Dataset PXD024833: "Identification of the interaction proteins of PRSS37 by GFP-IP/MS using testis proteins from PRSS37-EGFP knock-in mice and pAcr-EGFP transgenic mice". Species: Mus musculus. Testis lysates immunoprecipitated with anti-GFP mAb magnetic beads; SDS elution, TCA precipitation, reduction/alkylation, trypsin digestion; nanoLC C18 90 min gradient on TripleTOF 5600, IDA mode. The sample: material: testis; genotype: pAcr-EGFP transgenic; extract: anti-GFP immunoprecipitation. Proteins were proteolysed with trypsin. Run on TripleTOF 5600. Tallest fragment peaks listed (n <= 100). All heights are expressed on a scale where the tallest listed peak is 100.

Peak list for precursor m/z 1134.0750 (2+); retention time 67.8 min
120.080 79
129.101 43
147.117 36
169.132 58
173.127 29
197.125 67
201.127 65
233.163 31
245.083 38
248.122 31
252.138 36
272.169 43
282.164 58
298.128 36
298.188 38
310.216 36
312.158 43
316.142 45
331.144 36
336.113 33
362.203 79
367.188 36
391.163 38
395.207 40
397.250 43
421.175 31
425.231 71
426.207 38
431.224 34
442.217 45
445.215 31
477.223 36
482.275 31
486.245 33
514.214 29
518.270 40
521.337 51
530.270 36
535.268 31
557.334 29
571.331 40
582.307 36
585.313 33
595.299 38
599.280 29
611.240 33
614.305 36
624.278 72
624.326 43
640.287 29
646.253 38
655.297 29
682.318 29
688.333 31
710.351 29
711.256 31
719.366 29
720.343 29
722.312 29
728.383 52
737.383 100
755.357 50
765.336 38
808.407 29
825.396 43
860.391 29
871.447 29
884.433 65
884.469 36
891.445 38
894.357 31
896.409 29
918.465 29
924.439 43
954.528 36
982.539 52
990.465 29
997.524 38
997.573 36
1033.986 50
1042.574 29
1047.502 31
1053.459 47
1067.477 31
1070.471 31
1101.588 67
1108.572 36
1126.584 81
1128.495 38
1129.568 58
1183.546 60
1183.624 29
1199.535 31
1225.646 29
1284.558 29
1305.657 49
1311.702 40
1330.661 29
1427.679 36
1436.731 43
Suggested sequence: TVPVLDTNDSVELFIFDSAGK
Match confidence: firm, 99%
Elemental formula: C102H159N23O35 | Monoisotopic mass: 2266.1369 Da | Precursor mass error: -0.6 ppm | Matched intensity: 19% | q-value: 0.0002 | Source protein: Intraflagellar transport protein 27 homolog (Ift27, Q9D0P8) | Protein positions: 48-68 | Organism: Mus musculus | Observed mass: 2266.135 Da
What each peak is:
* 737.383 = y7
* 1126.584 = y10
* 362.203 = y4
* 120.080 = imm. F
* 201.127 = b2
* 397.250 = b4
* 129.101 = y1-H2O
* 997.524 = y9
* 1108.572 = y10-H2O
* 1427.679 = y13
* 477.223 = y5
* 884.469 = y8
* 720.343 = y7-NH3
* 173.127 = a2
* 719.366 = y7-H2O
* 1225.646 = y11